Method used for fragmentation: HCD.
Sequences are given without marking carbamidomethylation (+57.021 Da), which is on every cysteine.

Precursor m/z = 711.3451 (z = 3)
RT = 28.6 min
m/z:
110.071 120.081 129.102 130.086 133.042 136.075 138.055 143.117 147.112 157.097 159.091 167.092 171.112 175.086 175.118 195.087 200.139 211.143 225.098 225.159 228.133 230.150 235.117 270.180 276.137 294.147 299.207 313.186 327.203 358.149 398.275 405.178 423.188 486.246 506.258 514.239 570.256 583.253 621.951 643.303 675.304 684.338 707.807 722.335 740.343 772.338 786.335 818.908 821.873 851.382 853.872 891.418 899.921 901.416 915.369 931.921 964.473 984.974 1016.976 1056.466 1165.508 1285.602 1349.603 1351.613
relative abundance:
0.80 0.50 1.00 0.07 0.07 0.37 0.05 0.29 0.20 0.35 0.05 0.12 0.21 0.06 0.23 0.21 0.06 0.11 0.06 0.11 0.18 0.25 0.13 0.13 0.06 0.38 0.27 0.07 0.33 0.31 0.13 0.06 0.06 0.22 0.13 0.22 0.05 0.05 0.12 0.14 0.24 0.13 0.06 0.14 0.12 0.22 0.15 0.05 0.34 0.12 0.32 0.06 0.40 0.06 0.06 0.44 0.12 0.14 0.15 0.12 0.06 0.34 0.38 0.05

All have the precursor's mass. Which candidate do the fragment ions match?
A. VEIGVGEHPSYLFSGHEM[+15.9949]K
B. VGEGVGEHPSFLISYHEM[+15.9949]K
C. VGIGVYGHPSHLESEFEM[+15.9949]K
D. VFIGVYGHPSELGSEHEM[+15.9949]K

C.

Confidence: 99%
Interpreted peaks: y1 at 147.11, y2 at 294.15, y3 at 423.19, y4 at 570.26, y6 at 786.34, y7 at 915.37, y9 at 1165.51, y9(2+) at 583.25, y11 at 1349.60, y11(2+) at 675.30, y13(2+) at 772.34, y14(2+) at 853.87, y16(2+) at 931.92, y18(2+) at 1016.98, b2 at 157.10, b3 at 270.18, b4 at 327.20, y1-NH3 at 130.09, y2-CH4SO at 230.15, y2-H2O at 276.14, y3-H2O at 405.18, y4-CH4SO at 506.26, y6-CH4SO at 722.34, y11-CH4SO at 1285.60, y11-CH4SO(2+) at 643.30, y13-CH4SO(2+) at 740.34, y14-CH4SO(2+) at 821.87, y16-CH4SO(2+) at 899.92, y18-CH4SO(2+) at 984.97, a2 at 129.10, a4 at 299.21, int GI-CO at 143.12, int GH-CO at 167.09, int GI at 171.11, int GH at 195.09, int SH at 225.10, int GIG at 228.13, int HP at 235.12, int YGH at 358.15, Imm-H at 110.07, Imm-F at 120.08, Imm-Y at 136.08